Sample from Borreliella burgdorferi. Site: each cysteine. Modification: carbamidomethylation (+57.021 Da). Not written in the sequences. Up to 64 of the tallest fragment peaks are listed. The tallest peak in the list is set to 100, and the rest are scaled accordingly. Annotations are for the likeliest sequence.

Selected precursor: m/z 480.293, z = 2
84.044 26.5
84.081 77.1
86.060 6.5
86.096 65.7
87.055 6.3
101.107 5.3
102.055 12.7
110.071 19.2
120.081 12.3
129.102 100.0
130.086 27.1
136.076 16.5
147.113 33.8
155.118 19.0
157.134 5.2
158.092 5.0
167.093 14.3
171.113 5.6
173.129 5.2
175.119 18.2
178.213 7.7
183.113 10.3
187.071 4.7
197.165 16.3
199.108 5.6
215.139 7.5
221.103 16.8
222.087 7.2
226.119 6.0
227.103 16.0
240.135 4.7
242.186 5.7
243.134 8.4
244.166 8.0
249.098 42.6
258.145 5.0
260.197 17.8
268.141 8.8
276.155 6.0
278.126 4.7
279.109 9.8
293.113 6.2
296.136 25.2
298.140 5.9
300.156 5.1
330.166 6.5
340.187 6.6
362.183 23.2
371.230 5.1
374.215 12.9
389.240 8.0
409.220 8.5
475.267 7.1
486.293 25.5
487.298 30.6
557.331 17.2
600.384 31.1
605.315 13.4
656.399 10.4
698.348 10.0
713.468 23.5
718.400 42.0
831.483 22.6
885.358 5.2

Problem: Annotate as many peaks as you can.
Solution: y1+ = 147.113 | y2+ = 260.197 | y6+ = 718.400 | y7+ = 831.483 | b2+ = 242.186 | b3+ = 371.230 | y1-H2O+ = 129.102 | y1-NH3+ = 130.086 | a1+ = 101.107 | TN[Deamidated]I internal = 330.166 | E-H2O immonium = 84.044 | K-NH3 immonium = 84.081 | L/I immonium = 86.096 | E immonium = 102.055

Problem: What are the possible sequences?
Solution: KLETN[Deamidated]IIK (99%)

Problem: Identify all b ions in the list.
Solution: b2 and b3.